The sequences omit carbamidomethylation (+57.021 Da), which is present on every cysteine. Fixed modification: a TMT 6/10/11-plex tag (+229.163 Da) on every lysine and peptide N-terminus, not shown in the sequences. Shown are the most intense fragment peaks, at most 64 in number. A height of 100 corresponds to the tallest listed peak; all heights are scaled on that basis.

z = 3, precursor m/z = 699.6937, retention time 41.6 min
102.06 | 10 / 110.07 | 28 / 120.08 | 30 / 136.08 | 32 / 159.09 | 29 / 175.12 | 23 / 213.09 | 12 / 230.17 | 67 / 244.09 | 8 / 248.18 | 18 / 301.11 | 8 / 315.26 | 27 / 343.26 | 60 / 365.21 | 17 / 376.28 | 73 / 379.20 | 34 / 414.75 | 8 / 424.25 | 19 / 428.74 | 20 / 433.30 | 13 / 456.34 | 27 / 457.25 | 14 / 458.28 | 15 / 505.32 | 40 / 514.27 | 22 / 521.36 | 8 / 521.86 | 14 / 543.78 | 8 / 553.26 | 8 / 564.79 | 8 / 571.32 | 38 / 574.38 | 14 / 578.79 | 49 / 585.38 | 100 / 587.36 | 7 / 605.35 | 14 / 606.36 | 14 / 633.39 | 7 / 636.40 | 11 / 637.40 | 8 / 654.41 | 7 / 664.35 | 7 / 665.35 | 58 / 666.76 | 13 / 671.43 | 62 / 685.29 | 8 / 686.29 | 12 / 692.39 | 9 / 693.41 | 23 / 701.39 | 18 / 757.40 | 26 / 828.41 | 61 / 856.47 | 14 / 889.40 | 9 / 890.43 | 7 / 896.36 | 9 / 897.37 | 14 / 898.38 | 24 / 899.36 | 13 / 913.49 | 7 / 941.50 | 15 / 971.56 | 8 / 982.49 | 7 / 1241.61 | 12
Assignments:
- y(1), 376.28
- y(2), 505.32
- y(3), 665.35
- y(4), 828.41
- y(5), 941.50
- y(8), 1241.61
- b(2), 424.25
- b(3), 571.32
- b(4), 757.40
- b(4)++, 379.20
- b(5), 856.47
- b(5)++, 428.74
- b(6), 913.49
- b(6)++, 457.25
- b(7)++, 514.27
- b(8)++, 578.79
- int. NE, 244.09
- int. GNE, 301.11
- immonium E, 102.06
- immonium H, 110.07
- immonium F, 120.08
- immonium Y, 136.08
- immonium W, 159.09
- intact tag, 230.17
Candidate: GHFWVGNELYCEK
Confidence: firm, 99%
Chemical formula: C91[13C]8H143N21[15N]2O25S; Mass error: +1.8 ppm; Share of listed intensity explained: 51%; Cleavages seen: 11 of 12; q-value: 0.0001; From protein: PDZ and LIM domain protein 2 (Pdlim2, Q6AYD6); Residues: 321-333; Taxon: Rattus norvegicus

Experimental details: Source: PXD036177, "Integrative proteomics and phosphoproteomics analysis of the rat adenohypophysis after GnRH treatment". This one is from Rattus norvegicus. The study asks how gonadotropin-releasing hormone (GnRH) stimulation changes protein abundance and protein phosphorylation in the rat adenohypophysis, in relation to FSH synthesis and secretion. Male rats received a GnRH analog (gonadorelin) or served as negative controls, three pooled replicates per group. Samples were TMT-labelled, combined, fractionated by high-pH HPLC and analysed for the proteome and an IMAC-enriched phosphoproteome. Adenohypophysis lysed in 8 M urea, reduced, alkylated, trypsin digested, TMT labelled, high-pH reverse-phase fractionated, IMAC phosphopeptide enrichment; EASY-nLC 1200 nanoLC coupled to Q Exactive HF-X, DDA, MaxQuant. The sample: material: adenohypophysis; multiplexed conditions: negative control and GnRH (gonadorelin) treated. Protein digestion was performed with trypsin. Dissociation method: HCD.